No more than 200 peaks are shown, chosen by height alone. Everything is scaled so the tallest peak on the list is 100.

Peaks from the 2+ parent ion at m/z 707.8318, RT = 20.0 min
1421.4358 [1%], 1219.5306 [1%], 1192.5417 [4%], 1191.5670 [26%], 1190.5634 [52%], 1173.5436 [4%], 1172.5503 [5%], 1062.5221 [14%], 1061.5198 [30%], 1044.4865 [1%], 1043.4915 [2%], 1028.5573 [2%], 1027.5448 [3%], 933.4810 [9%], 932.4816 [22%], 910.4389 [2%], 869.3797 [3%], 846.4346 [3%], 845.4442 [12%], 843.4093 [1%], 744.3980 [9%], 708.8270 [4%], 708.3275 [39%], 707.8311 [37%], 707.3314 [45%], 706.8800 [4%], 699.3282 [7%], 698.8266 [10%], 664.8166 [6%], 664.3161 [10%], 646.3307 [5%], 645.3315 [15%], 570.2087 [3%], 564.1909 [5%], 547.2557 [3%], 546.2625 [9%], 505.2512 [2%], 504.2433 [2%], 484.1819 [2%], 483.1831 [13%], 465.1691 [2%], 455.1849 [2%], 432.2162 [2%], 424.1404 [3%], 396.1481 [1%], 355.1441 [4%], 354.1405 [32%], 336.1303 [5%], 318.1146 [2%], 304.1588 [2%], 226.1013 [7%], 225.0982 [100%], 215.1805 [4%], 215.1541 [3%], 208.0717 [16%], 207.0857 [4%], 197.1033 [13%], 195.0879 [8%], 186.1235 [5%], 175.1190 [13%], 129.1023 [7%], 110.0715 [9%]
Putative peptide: SHEESTVVNQER, high
Chemical formula: C56H91N19O24; Calculated mass: 1413.6484 Da; Error: +0.4 ppm; Explained intensity: 79%; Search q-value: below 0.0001; Source protein: Treslin (Ticrr, Q8BQ33); Position in protein: 545-556; Organism: Mus musculus
Annotation: 175.1190: y1, 304.1588: y2, 432.2162: y3, 546.2625: y4, 645.3315: y5, 744.3980: y6, 845.4442: y7, 932.4816: y8, 1061.5198: y9, 1190.5634: y10, 664.3161: y11(2+), 225.0982: b2, 354.1405: b3, 483.1831: b4, 570.2087: b5, 1172.5503: y10-H2O, 207.0857: b2-H2O, 465.1691: b4-H2O, 197.1033: a2, 455.1849: a4, 698.8266: parent-H2O(2+), 707.8311: parent(2+), 396.1481: int(HEE), 110.0715: imm H, 226.1013: b2 isotope, 355.1441: b3 isotope, 484.1819: b4 isotope, 646.3307: y5 isotope, 664.8166: y11(2+) isotope, 699.3282: parent-H2O(2+) isotope, 708.3275: parent(2+) isotope, 708.8270: parent(2+) 2nd isotope, 933.4810: y8 isotope, 1062.5221: y9 isotope, 1173.5436: y10-H2O isotope, 1191.5670: y10 isotope

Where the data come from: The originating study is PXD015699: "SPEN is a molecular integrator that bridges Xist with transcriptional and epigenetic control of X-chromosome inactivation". Biological source: Mus musculus. Recorded for this sample: material: nuclear extract; extract: GFP-trap immunoprecipitate. Proteins were proteolysed with trypsin. The instrument was Q Exactive HF-X, and the fragmentation method was HCD.